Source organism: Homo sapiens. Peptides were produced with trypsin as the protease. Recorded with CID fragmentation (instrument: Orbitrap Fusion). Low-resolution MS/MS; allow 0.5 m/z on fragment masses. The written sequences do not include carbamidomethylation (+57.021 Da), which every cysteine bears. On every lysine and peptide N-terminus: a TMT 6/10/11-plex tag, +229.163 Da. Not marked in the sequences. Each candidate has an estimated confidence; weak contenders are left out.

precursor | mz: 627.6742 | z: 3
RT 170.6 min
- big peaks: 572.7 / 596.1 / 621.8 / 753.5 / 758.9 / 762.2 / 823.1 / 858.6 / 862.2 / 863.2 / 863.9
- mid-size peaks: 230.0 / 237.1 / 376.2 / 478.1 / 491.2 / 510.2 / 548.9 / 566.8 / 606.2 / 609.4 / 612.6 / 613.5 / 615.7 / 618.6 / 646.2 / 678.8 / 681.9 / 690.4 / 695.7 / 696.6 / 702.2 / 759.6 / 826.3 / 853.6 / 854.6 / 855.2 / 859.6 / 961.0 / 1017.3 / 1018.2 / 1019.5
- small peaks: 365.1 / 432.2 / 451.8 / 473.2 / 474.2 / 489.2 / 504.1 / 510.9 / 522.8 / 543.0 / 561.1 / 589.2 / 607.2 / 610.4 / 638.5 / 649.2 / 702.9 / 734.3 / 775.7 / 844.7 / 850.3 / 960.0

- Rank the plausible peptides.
  FANSLTGVQQQLQAF (confidence 0.99)

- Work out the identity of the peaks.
  y(2) = 237.1 | y(3) = 365.1 | y(4) = 478.1 | y(5) = 606.2 | y(7) = 862.2 | y(9) = 1018.2 | b(4) = 649.2 | b(5) = 762.2 | b(6) = 863.2 | b(8) = 1019.5 | b(8)(2+) = 510.2 | b(11)(2+) = 702.2 | b(12)(2+) = 758.9 | b(13)(2+) = 823.1 | b(14)(2+) = 858.6 | y(5)-17 = 589.2 | b(7)-18(2+) = 451.8 | parent-18(3+) = 621.8 | y(5) isotope = 607.2

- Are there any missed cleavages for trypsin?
  No.